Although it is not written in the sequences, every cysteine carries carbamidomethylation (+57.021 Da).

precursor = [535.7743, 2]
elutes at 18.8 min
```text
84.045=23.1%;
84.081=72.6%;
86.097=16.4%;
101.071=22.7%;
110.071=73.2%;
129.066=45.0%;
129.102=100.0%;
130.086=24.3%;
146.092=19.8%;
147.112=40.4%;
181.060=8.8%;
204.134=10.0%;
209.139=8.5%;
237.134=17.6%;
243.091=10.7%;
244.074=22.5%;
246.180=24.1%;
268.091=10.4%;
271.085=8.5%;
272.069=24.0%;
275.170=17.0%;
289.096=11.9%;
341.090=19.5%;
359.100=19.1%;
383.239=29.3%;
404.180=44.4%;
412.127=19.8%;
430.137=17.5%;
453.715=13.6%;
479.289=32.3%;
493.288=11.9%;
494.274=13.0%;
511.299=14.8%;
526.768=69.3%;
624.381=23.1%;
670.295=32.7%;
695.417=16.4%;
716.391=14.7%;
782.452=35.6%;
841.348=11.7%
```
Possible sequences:
  QCSALQHVK | 0.99
Modifications: only the fixed ones; Chemical formula: C44H75N15O14S; Bonds covered: 7 of 8; Protein match: MORC family CW-type zinc finger protein 3 (MORC3, Q14149); Protein positions: 786-794; Organism: Homo sapiens; Measured neutral mass: 1069.534 Da; Residues whose order the peaks leave open: Q1-C2
Matched peaks:
y1 147.112
y2 246.180
y3 383.239
y4 511.299
y5 624.381
y6 695.417
y7 782.452
b2 289.096
y1-H2O 129.102
y1-NH3 130.086
y4-H2O 493.288
y4-NH3 494.274
b2-H2O 271.085
b2-NH3 272.069
b3-NH3 359.100
b4-NH3 430.137
b6-H2O 670.295
b7-H2O 2+ 404.180
b8-H2O 2+ 453.715
a1 101.071
precursor-H2O 2+ 526.768
internal HV-CO 209.139
internal HV 237.134
imm(Q-NH3) 84.045
imm(K-NH3) 84.081
imm(L/I) 86.097
imm(H) 110.071

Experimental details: The sample was obtained from Homo sapiens. Conditions of this sample: strain: K562; treatment: none (nuclear proteome); extract: nuclear extract, FASP digest; method: label-free, SAX fractionation; fraction: SAX pH 11. The digesting enzyme was trypsin. Dissociation method: HCD.